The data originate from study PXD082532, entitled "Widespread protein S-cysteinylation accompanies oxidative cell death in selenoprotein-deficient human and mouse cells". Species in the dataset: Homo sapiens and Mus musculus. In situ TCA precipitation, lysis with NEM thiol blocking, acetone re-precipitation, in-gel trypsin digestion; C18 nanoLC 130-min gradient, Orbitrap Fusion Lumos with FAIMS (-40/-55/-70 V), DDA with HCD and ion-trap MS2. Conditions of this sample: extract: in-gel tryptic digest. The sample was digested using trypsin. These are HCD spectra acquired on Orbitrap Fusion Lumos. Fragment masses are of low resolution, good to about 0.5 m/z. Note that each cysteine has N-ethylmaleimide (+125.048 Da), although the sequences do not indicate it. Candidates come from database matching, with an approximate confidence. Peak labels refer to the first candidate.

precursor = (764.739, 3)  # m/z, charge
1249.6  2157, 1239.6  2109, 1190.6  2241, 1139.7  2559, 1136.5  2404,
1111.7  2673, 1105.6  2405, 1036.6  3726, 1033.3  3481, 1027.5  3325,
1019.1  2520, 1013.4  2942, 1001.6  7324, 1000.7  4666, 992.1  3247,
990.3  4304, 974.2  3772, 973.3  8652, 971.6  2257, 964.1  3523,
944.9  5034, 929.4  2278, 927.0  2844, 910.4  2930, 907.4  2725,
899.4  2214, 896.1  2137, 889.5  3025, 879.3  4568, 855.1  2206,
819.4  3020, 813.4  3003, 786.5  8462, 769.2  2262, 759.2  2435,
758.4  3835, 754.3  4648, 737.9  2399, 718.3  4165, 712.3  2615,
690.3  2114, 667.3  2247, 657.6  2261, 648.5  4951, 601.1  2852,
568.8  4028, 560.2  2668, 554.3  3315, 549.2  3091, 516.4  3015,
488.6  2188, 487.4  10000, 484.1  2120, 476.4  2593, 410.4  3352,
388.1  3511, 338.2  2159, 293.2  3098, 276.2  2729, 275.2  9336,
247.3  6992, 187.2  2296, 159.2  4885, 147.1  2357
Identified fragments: y(1) at 147.1 | imm. W at 159.2 | y(4)++ or b(2)-H2O at 275.2 | b(2) at 293.2 | y(4) at 549.2 | b(10)++ at 560.2 | y(5) at 648.5 | y(12)++ at 737.9 | y(13)++ at 786.5 | y(7) at 889.5 | y(17)++ at 1000.7 | y(8) at 1036.6
Matches:
- [+42.0106]-IHLVSEPSITHFLQVSWEK (0.75)
Neutral mass: 2291.195 Da